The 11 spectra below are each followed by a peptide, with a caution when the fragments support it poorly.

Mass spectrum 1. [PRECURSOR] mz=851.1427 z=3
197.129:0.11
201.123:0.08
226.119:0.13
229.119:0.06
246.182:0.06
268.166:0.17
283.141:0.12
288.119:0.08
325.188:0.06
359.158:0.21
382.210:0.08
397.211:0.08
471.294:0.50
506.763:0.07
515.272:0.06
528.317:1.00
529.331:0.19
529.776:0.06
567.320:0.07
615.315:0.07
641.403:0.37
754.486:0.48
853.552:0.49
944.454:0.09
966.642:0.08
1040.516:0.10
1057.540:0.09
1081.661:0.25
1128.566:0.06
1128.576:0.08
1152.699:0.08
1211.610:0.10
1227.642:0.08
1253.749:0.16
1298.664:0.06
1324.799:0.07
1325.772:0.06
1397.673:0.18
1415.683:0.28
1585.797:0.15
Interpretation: AVPVAEFK[+43.0058]DNIATADIVLLGPQVK
How sure: probable
Next best: none
Chemical formula: C116H191N29O35 | Calculated mass: 2550.4057 Da | Order not fixed by the main ion series: A1-P3, V4-E6, F7-I11, P21-Q22, V23-K24
Interpreted peaks: 197.129 -> internal-VP, 201.123 -> internal-DI-CO, 226.119 -> internal-PQ, 229.119 -> internal-DI, 246.182 -> y2+, 268.166 -> b3+, 283.141 -> internal-GPQ, 288.119 -> internal-TAD, 325.188 -> internal-PQV, 359.158 -> internal-ATAD, 382.210 -> internal-GPQV, 397.211 -> internal-PVAE, 471.294 -> y4+, 528.317 -> y5+, 567.320 -> b6+, 641.403 -> y6+, 754.486 -> y7+, 853.552 -> y8+, 966.642 -> y9+, 1081.661 -> y10+, 1152.699 -> y11+, 1227.642 -> b11+, 1253.749 -> y12+, 1298.664 -> b12+, 1324.799 -> y13+, 1585.797 -> b15+

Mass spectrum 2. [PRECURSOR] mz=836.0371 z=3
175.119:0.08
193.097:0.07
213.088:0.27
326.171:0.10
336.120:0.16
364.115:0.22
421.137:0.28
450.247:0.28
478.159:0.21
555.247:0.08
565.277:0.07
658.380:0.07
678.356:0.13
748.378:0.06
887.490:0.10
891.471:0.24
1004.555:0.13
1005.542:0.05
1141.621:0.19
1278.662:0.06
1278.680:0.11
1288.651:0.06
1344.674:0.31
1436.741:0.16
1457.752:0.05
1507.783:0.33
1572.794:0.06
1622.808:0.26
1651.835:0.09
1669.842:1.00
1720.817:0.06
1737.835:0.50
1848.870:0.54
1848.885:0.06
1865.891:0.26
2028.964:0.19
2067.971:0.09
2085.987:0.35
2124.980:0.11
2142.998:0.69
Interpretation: [+27.9949]-GDYGGYQDDAGTHHLNVLDFQR
How sure: probable
Next best: none
Chemical formula: C108H152N32O38 | Calculated mass: 2505.0945 Da | Source protein: 1,4-dihydroxy-2-naphthoyl-CoA synthase (menB, A0A7H8UEQ3) | Residues: 92-113 | Order not fixed by the main ion series: G1-Y3, G11-T12, N16-V17, F20-Q21
Interpreted peaks: 175.119 -> y1+, 336.120 -> a3+, 364.115 -> b3+, 421.137 -> b4+, 450.247 -> y3+, 478.159 -> b5+, 565.277 -> y4+, 678.356 -> y5+, 891.471 -> y7+, 1004.555 -> y8+, 1141.621 -> y9+, 1278.662 -> y10+, 1436.741 -> y12+, 1507.783 -> y13+, 1622.808 -> y14+, 1720.817 -> y15-NH3+, 1737.835 -> y15+, 1848.870 -> y16-NH3+, 1865.891 -> y16+, 2028.964 -> y17+, 2067.971 -> y18-H2O+, 2085.987 -> y18+, 2124.980 -> y19-H2O+, 2142.998 -> y19+

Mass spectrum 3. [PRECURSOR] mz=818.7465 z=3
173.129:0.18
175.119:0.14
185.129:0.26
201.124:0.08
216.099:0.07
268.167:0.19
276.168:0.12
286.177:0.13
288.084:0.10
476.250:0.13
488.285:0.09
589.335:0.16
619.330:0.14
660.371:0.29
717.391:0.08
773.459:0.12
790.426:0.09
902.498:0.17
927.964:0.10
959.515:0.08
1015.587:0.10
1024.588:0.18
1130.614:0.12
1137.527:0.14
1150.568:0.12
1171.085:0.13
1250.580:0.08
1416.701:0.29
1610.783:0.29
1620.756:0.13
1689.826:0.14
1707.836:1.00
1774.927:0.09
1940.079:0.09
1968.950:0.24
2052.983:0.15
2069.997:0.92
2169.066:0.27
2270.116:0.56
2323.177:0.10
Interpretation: IATVTNFPH[+57.0215]GNDDIEIALAETR
How sure: likely
Next best: IATVTNFPHGND[+57.0215]DIEIALAETR (unlikely)
The doubt is over which residue is modified.
Interpreted peaks for the first candidate: 173.129 -> internal-TV-CO, 175.119 -> y1+, 185.129 -> b2+, 201.124 -> internal-TV, 216.099 -> internal-TN, 268.167 -> b3-H2O+, 276.168 -> y2+, 286.177 -> b3+, 476.250 -> y4+, 589.335 -> y5+, 660.371 -> y6+, 773.459 -> y7+, 902.498 -> y8+, 927.964 -> y16++, 1015.587 -> y9+, 1130.614 -> y10+, 1171.085 -> y21++, 1416.701 -> y13+, 1610.783 -> y14+, 1689.826 -> y15-H2O+, 1707.836 -> y15+, 1968.950 -> y17+, 2052.983 -> y18-NH3+, 2069.997 -> y18+, 2169.066 -> y19+, 2270.116 -> y20+

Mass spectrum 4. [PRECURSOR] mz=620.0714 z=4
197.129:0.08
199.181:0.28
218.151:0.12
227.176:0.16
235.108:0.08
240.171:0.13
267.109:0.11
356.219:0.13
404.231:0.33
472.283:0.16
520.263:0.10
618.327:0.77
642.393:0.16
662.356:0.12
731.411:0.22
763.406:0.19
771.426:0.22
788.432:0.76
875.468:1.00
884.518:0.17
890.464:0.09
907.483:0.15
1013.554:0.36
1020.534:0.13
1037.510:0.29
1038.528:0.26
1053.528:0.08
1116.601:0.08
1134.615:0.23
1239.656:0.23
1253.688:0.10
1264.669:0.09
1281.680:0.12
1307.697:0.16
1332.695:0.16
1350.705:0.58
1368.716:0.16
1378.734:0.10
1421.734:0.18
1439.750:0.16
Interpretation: EHK[+43.0058]PKMIIGGFSAYSGIVDWAK
How sure: possible
Next best: EHKPK[+43.0058]MIIGGFSAYSGIVDWAK (possible)
The doubt is over which residue is modified.
Interpreted peaks for the first candidate: 199.181 -> internal-II-CO, 218.151 -> y2+, 227.176 -> internal-II, 235.108 -> internal-FS, 267.109 -> b2+, 404.231 -> y3+, 618.327 -> y5+, 731.411 -> y6+, 788.432 -> y7+, 875.468 -> y8+, 890.464 -> b7-NH3+, 907.483 -> b7+, 1020.534 -> y19++, 1038.528 -> y9+, 1116.601 -> b10-H2O+, 1134.615 -> b10+, 1253.688 -> a11+, 1281.680 -> b11+, 1350.705 -> b12-H2O+, 1368.716 -> b12+, 1421.734 -> b13-H2O+, 1439.750 -> b13+

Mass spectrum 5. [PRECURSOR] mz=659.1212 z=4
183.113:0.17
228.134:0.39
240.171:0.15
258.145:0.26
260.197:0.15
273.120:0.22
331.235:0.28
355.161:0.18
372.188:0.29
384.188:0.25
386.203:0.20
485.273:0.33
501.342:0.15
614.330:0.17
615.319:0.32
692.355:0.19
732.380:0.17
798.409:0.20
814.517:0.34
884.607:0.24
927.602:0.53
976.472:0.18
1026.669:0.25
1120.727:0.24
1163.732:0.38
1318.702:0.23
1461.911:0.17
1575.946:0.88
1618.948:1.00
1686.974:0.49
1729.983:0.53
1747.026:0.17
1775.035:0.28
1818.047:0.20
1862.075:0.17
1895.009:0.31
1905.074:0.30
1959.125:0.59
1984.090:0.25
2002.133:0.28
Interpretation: LNSAVFPSAQGGPLMHVIAAK[+43.0058]AVALK
How sure: likely
Next best: none
Interpreted peaks: 228.134 -> b2+, 258.145 -> internal-SAV, 260.197 -> y2+, 273.120 -> internal-NSA, 331.235 -> y3+, 372.188 -> internal-NSAV, 384.188 -> internal-PSAQ, 386.203 -> b4+, 485.273 -> b5+, 501.342 -> y5+, 614.330 -> b6-H2O+, 615.319 -> b6-NH3+, 798.409 -> b8-H2O+, 814.517 -> y8+, 927.602 -> y9+, 1026.669 -> y10+, 1163.732 -> y11+, 1618.948 -> y16+, 1729.983 -> y17-NH3+, 1747.026 -> y17+, 1818.047 -> y18+, 1905.074 -> y19+, 2002.133 -> y20+

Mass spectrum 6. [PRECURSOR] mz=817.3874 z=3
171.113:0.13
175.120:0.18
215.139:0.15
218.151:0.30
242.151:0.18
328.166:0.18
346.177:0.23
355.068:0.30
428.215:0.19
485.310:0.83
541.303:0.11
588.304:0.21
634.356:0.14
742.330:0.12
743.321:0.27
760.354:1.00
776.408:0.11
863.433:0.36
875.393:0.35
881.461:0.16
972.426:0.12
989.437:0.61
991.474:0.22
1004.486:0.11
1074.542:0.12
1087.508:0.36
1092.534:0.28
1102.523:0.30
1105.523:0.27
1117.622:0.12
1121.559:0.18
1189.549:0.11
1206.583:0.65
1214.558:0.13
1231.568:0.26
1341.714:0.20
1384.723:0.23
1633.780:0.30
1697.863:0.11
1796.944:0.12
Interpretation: VGDTSSNVPFTIELNDC[+57.0215]DPAVAK selected as M+1
How sure: probable
Next best: none
Chemical formula: C104H165N27O39S | Calculated mass: 2448.1479 Da | Source protein: Type 1 fimbrial protein subunit FimA (fimA, A0A7H8UJS3) | Residues: 72-94 | Order not fixed by the main ion series: V1-V8, P9-F10, D16-D18, P19-V21, A22-K23
Interpreted peaks: 171.113 -> internal-AV, 215.139 -> internal-TI, 218.151 -> y2+, 242.151 -> internal-AVA, 328.166 -> internal-PFT-H2O, 346.177 -> internal-PFT, 485.310 -> y5+, 588.304 -> internal-PFTIE, 742.330 -> b8-H2O+, 743.321 -> b8-NH3+, 760.354 -> b8+, 875.393 -> y8+, 972.426 -> y9-NH3+, 989.437 -> y9+, 1004.486 -> b10+, 1087.508 -> b11-H2O+, 1102.523 -> y10+, 1105.523 -> b11+, 1231.568 -> y11+

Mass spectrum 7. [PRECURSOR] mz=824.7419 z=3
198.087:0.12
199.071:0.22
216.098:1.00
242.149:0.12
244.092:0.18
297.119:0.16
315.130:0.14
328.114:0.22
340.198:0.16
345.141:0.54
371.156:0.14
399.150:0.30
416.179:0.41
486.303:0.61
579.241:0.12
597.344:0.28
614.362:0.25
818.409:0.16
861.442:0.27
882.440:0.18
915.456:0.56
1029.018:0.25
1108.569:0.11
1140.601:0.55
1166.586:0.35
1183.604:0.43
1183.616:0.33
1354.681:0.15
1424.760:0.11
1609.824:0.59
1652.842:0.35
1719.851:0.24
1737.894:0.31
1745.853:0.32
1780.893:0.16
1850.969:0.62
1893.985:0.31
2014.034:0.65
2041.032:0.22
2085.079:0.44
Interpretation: TNEAYLQGQLGNPK[+43.0058]GEDQPNKK
How sure: probable
Next best: none
Chemical formula: C104H166N32O38 | Calculated mass: 2471.2041 Da | Order not fixed by the main ion series: T1-N2, G8-L10, G11-N12, P13-K14, G15-D17, P19-K22
Interpreted peaks: 198.087 -> b2-H2O+, 199.071 -> b2-NH3+, 216.098 -> b2+, 242.149 -> internal-LQ, 244.092 -> internal-NE, 297.119 -> internal-NEA-H2O, 315.130 -> internal-NEA, 328.114 -> b3-NH3+, 340.198 -> internal-PNK, 345.141 -> b3+, 399.150 -> b4-NH3+, 416.179 -> b4+, 486.303 -> y4+, 579.241 -> b5+, 614.362 -> y5+, 818.409 -> y15-NH3++, 882.440 -> y16-NH3++, 915.456 -> y8+, 1029.018 -> y18++, 1166.586 -> y10-NH3+, 1183.604 -> y10+, 1354.681 -> y12+, 1652.842 -> y15+, 1780.893 -> y16+, 1893.985 -> y17+

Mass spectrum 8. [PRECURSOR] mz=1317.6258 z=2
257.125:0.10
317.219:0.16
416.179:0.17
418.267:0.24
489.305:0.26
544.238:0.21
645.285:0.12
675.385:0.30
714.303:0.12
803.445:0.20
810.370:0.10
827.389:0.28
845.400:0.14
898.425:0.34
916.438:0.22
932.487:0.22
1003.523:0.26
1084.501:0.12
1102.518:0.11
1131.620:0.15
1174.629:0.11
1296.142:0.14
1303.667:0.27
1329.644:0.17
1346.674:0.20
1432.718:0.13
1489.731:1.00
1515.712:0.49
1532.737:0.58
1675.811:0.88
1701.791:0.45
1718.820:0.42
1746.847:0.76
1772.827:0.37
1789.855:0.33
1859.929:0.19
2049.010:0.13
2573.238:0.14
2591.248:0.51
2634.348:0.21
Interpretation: TDAQQTSLAWGEGDK[+43.0058]AEQWATGLK
How sure: probable
Next best: none
Chemical formula: C113H172N32O41 | Calculated mass: 2633.2358 Da | Source protein: Porin OmpF (ompF, A0A7H8UKZ6) | Residues: 213-236 | Order not fixed by the main ion series: T1-Q4, S7-L8, G11-E12, G13-D14, G22-K24
Interpreted peaks: 257.125 -> internal-QQ, 317.219 -> y3+, 416.179 -> b4+, 418.267 -> y4+, 489.305 -> y5+, 544.238 -> b5+, 645.285 -> b6+, 675.385 -> y6+, 714.303 -> b7-H2O+, 803.445 -> y7+, 827.389 -> b8-H2O+, 845.400 -> b8+, 898.425 -> b9-H2O+, 916.438 -> b9+, 932.487 -> y8+, 1003.523 -> y9+, 1084.501 -> b10-H2O+, 1102.518 -> b10+, 1174.629 -> y10+, 1329.644 -> y12-NH3+, 1346.674 -> y12+, 1515.712 -> y14-NH3+, 1532.737 -> y14+, 1701.791 -> y15-NH3+, 1718.820 -> y15+, 1772.827 -> y16-NH3+, 1789.855 -> y16+

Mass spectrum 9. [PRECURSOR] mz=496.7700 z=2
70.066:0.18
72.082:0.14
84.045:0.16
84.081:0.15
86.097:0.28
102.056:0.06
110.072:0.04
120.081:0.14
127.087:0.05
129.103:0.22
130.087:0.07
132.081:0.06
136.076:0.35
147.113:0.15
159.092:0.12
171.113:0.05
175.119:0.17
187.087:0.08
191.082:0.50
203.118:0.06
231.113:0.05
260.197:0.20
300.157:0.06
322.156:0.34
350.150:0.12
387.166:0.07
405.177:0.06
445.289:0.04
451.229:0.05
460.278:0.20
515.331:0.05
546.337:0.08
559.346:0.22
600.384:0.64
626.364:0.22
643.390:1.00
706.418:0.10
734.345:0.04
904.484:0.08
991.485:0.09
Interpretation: YWPTVK[+43.0058]R
How sure: probable
Next best: none
Chemical formula: C47H69N13O11 | Calculated mass: 991.5240 Da | Order not fixed by the main ion series: Y1-W2, V5-K6
Interpreted peaks: 70.066 -> imm. P, 72.082 -> imm. V, 136.076 -> imm. Y, 159.092 -> imm. W, 175.119 -> y1+, 322.156 -> a2+, 350.150 -> b2+, 445.289 -> y3+, 546.337 -> y4+, 626.364 -> y5-NH3+, 643.390 -> y5+

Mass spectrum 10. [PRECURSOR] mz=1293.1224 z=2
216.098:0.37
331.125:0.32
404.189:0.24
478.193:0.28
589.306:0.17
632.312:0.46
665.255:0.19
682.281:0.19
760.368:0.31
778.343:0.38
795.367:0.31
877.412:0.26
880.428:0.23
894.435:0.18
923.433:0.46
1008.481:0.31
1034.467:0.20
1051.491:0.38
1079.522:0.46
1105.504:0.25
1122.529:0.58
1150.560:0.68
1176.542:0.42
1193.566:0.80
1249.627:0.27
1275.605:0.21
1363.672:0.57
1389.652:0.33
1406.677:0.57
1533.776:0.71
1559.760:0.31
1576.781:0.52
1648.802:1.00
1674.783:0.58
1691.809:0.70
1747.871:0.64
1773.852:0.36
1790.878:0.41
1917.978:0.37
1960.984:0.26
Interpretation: NTDFFGLVDGLNVAAQYQGK[+43.0058]NDR
How sure: probable
Next best: none
Chemical formula: C112H169N33O38 | Calculated mass: 2584.2306 Da | Order not fixed by the main ion series: N1-T2, G10-L11, N12-V13, G19-K20, N21-R23
Interpreted peaks: 216.098 -> b2+, 331.125 -> b3+, 404.189 -> y3+, 478.193 -> b4+, 632.312 -> y5+, 665.255 -> b6-NH3+, 682.281 -> b6+, 760.368 -> y6+, 778.343 -> b7-NH3+, 795.367 -> b7+, 877.412 -> b8-NH3+, 894.435 -> b8+, 923.433 -> y7+, 1034.467 -> y8-NH3+, 1051.491 -> y8+, 1105.504 -> y9-NH3+, 1122.529 -> y9+, 1176.542 -> y10-NH3+, 1193.566 -> y10+, 1275.605 -> b12-H2O+, 1389.652 -> y12-NH3+, 1406.677 -> y12+, 1559.760 -> y14-NH3+, 1576.781 -> y14+, 1674.783 -> y15-NH3+, 1691.809 -> y15+, 1773.852 -> y16-NH3+, 1790.878 -> y16+, 1960.984 -> y18+

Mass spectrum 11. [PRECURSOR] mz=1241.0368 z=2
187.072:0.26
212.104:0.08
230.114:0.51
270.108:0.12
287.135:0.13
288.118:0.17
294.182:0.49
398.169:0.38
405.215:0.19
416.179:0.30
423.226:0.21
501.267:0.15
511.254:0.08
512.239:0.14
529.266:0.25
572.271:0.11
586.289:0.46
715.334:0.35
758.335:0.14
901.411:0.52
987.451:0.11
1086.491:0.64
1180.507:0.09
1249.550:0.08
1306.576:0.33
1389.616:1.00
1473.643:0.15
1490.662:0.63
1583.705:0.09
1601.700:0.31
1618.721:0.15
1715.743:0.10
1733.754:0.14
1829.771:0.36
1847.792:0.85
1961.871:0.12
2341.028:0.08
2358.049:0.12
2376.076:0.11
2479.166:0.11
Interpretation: no peptide assigned

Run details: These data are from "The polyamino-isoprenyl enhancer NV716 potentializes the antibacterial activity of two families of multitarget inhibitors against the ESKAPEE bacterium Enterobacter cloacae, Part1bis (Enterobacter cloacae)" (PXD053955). The sample is from Enterobacter cloacae. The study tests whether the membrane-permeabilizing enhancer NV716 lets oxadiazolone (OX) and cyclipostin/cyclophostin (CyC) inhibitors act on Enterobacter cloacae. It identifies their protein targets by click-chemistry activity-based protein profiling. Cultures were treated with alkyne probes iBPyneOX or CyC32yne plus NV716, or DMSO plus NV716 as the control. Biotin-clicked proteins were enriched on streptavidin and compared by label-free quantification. Cleaved with trypsin. The instrument was Q Exactive Plus. Peaks come from MaxQuant's processed lists, in which most multiply charged fragments are given as 1+.